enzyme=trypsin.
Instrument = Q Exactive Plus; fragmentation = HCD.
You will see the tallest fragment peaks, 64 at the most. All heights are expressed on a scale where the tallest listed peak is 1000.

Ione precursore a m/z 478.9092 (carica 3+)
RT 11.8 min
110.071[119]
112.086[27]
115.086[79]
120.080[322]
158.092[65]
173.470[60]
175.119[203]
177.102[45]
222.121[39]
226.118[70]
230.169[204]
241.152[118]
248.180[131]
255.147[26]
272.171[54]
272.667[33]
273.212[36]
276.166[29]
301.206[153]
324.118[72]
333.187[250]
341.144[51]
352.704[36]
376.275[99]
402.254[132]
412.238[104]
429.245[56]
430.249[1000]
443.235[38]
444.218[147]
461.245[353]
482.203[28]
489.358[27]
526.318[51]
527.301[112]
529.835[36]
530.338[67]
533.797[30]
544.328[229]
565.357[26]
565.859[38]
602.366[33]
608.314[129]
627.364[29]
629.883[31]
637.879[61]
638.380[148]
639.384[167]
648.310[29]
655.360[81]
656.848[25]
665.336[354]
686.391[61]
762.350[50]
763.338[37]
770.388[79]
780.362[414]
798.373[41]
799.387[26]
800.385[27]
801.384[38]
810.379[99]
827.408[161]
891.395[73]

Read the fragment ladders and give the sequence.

For the precursor at m/z 478.9092 in charge state 3+, the neutral mass is 1433.706 Da.

y series, read from the C-terminus, starting from water plus a proton (19.018):
y1 175.119: +156.101 = R
y2 276.166: +101.047 = T
y3 333.187: +57.021 = G
y4 461.245: +128.058 = Q
y5 608.314: +147.069 = F
y6 665.336: +57.022 = G
y7 780.362: +115.026 = D
Whole peptide (MH+) minus the last y ion: 654.35 = residues left unassigned

b series, read from the N-terminus, beginning at a proton (1.007):
b1 301.206: +300.199 = A with the terminal +229.16
b2 430.249: +129.043 = E
b3 527.301: +97.052 = P
b4 655.360: +128.059 = Q
b5 770.388: +115.028 = D
b6 827.408: +57.020 = G

With a calculated mass of 1433.710 Da, (tmt)-AEPQDGFQGTR is the matched peptide.

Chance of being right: 99%
Peaks accounted for:
y1: 175.119
y2: 276.166
y3: 333.187
y4: 461.245
y5: 608.314
y6: 665.336
y7: 780.362
b1: 301.206
b2: 430.249
b3: 527.301
b4: 655.360
b5: 770.388
b6: 827.408
y1-NH3: 158.092
y4-H2O: 443.235
y4-NH3: 444.218
y4-H2O²⁺: 222.121
y6-NH3: 648.310
y7-H2O: 762.350
y7-NH3: 763.338
y8-NH3: 891.395
b2-H2O: 412.238
b6-NH3: 810.379
a1: 273.212
a2: 402.254
a4: 627.364
internal PQ: 226.118
internal PQD: 341.144
imm R-NH3: 112.086
imm F: 120.080
intact tag: 230.169